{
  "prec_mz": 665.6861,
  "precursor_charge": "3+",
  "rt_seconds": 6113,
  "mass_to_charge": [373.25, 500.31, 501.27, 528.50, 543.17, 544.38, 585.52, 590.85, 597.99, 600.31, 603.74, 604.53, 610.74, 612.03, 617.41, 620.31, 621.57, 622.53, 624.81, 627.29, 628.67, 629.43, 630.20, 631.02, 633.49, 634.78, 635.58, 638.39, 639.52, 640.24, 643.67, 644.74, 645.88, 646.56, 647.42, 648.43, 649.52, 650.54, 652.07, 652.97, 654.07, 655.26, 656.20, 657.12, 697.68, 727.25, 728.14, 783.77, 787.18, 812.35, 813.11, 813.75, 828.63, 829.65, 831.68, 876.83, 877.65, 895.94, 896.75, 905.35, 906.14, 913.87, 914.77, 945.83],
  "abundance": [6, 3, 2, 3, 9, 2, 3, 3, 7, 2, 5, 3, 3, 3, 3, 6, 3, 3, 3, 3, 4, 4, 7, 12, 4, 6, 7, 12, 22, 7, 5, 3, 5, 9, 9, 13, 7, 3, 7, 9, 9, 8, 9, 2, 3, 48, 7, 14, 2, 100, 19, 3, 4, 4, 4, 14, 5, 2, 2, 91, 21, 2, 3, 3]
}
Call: DAGEGLLAVQITD[Carbamidomethyl]PEGKPK [60%]; DAGEGLLAVQITDPE[Carbamidomethyl]GKPK [10%]
Same sequence; the site is what is uncertain.
Precursor neutral mass: 1994.036 Da
Explained peaks for the leading candidate: b16++ or y15++ = 812.35, y17++ = 905.35, b8 = 727.25, b17++ or y16++ = 876.83, b15++ or y14++ = 783.77, y6-NH3 or b7-H2O = 638.39, b7 = 656.20, b6 = 543.17, b8 M+1 = 728.14, b7 M+1 = 657.12

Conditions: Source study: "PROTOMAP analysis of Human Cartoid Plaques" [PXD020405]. The sample was obtained from Homo sapiens. Recorded for this sample: material: carotid atherosclerotic plaque tissue; clinical group: carotid atherosclerosis; method: SDS-PAGE in-gel tryptic digest, label-free LC-MS/MS; fraction: gel band 1. Protease: trypsin. The peptide ions were fragmented by CID. Fragment masses are of low resolution, good to about 0.5 m/z.